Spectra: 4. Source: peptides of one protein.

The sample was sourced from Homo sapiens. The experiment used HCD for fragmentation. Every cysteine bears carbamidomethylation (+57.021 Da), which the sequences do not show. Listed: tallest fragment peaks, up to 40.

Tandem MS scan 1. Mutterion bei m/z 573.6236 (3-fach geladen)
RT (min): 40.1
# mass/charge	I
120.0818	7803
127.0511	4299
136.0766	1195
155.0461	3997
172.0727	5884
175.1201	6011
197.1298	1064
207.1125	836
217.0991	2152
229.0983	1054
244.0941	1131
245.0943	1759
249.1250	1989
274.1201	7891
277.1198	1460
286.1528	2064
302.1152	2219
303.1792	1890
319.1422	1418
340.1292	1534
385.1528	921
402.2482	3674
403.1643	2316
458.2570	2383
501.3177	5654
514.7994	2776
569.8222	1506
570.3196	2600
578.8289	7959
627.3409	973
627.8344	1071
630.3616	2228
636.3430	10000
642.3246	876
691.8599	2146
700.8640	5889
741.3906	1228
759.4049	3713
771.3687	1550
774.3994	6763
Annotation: immonium F at 120.0818, b2-17 at 155.0461, b2 at 172.0727, y1 at 175.1201, internal-DQ at 244.0941, internal-FE-28 at 249.1250, internal-FE at 277.1198, y2-17 at 286.1528, b3-17 at 302.1152, y2 at 303.1792, b3 at 319.1422, y3 at 402.2482, y7^2 at 458.2570, y4 at 501.3177, y8^2 at 514.7994, y9-18^2 at 569.8222, y9-17^2 at 570.3196, y9^2 at 578.8289, y10-18^2 at 627.3409, y10-17^2 at 627.8344, y5 at 630.3616, y10^2 at 636.3430, y11-18^2 at 691.8599, y11^2 at 700.8640, y6-18 at 741.3906, y6 at 759.4049, y12^2 at 774.3994
Peptide call: GNFEDQLREEVVQR - very strong, 99%

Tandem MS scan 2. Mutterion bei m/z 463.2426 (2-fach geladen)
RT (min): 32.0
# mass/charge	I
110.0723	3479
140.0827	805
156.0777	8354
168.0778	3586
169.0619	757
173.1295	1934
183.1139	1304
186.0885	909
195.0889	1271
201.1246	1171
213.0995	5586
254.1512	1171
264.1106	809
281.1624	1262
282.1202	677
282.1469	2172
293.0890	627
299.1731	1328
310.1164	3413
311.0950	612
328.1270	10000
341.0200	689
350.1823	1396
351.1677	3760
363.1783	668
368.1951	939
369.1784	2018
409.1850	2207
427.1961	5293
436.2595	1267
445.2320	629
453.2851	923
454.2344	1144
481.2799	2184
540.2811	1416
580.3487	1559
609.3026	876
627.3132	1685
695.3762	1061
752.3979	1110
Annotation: immonium H at 110.0723, y1 at 156.0777, b2-18 at 168.0778, b2-17 at 169.0619, internal-LS-28 at 173.1295, internal-LS-18 at 183.1139, b2 at 186.0885, y2-18 at 195.0889, internal-LS at 201.1246, y2 at 213.0995, b3-18 at 281.1624, b3-17 at 282.1469, b3 at 299.1731, y3-18 at 310.1164, y3 at 328.1270, b4-18 at 368.1951, b4-17 at 369.1784, y4-18 at 409.1850, y4 at 427.1961, p-18^2 at 454.2344, b5-18 at 481.2799, y5 at 540.2811, b6-18 at 580.3487, y6-18 at 609.3026, y6 at 627.3132, b7-18 at 695.3762, b8-18 at 752.3979
Peptide call: QGLSLVN[Deamidated]GH - very strong, 99%

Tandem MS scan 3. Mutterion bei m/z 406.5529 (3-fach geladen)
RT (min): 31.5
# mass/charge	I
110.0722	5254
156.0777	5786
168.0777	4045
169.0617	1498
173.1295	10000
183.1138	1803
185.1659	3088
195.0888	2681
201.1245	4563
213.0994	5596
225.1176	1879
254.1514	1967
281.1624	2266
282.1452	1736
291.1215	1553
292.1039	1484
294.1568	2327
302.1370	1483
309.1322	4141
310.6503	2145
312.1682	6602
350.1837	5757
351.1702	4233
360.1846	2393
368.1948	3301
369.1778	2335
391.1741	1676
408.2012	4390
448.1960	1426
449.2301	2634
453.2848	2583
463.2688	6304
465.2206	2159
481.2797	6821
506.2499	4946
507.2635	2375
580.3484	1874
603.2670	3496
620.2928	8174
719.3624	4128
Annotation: immonium H at 110.0722, y1 at 156.0777, b2-18 at 168.0777, b2-17 at 169.0617, internal-LS-28 at 173.1295, internal-LS-18 at 183.1138, y2-18 at 195.0888, internal-LS at 201.1245, y2 at 213.0994, y4^2 at 225.1176, b3-18 at 281.1624, b3-17 at 282.1452, y3-18 at 294.1568, y6-17^2 at 302.1370, internal-NGH at 309.1322, y6^2 at 310.6503, y3 at 312.1682, y7^2 at 360.1846, b4-18 at 368.1948, b4-17 at 369.1778, internal-VNGH at 408.2012, y4 at 449.2301, b5-18 at 481.2797, y5 at 506.2499, b6-18 at 580.3484, y6-17 at 603.2670, y6 at 620.2928, y7 at 719.3624
Peptide call: QGLSLVNGHVGH - very strong, 99%

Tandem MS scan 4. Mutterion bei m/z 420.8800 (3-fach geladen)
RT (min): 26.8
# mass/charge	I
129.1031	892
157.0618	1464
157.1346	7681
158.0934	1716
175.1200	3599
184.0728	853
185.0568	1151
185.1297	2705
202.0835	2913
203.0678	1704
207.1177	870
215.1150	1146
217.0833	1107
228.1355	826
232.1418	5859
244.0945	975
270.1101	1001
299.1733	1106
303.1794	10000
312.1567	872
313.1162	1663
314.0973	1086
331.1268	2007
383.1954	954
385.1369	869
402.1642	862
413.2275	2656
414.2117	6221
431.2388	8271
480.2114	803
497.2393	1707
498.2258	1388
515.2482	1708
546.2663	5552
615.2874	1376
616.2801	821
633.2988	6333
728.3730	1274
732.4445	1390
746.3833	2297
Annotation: a2 at 157.1346, y1-17 at 158.0934, y1 at 175.1200, internal-NS-18 at 184.0728, internal-SD-18 at 185.0568, b2 at 185.1297, internal-NS at 202.0835, internal-SD at 203.0678, y2-17 at 215.1150, internal-SE at 217.0833, internal-LN at 228.1355, y2 at 232.1418, internal-DQ at 244.0945, b3 at 299.1733, y3 at 303.1794, internal-NSE-18 at 313.1162, internal-NSE at 331.1268, internal-SDQA at 402.1642, y4-18 at 413.2275, y4-17 at 414.2117, y4 at 431.2388, b5-18 at 497.2393, b5-17 at 498.2258, b5 at 515.2482, y5 at 546.2663, y6-18 at 615.2874, y6 at 633.2988, y7-18 at 728.3730, y7 at 746.3833
Peptide call: ALNSELSDQAGR - very strong, 99%

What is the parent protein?
Zinc transporter ZIP12 (SLC39A12, Q504Y0).

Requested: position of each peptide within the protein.
GNFEDQLREEVVQR (100-113), QGLSLVNGH (475-483), QGLSLVNGHVGH (475-486), ALNSELSDQAGR (491-502).

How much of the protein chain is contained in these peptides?
38 of 691 residues, which is 5%.